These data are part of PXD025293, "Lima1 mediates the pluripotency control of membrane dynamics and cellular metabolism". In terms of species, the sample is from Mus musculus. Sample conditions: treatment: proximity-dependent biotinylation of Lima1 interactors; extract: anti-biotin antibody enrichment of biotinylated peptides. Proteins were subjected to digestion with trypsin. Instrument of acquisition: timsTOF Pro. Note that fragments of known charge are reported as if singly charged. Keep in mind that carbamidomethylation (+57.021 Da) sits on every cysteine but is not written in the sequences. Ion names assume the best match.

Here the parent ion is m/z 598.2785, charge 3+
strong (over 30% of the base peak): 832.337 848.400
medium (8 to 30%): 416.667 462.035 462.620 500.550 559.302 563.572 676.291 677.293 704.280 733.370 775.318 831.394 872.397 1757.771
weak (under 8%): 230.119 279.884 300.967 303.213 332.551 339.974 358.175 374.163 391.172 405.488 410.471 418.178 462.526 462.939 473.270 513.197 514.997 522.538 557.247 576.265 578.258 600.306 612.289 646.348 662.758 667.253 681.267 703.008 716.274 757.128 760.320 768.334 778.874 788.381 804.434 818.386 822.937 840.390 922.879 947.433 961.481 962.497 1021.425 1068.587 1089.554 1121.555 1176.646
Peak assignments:
  559.302 y5
  646.348 y6
  733.370 y7
  848.400 y8
  961.481 y9
  1089.554 y11
  704.280 b7
  775.318 b8
  832.337 b9
  416.667 b9²⁺
Best hit: M(ox)HGGTGFAGIDSSSPEVK - highly likely
Theoretical neutral mass: 1791.8098 Da | Mass error: +2.2 ppm | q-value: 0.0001 | From protein: Poly(rC)-binding protein 1 (Pcbp1, P60335) | Position in protein: 251-268 | Measured neutral mass: 1791.814 Da | Specificity: one end was not made by the enzyme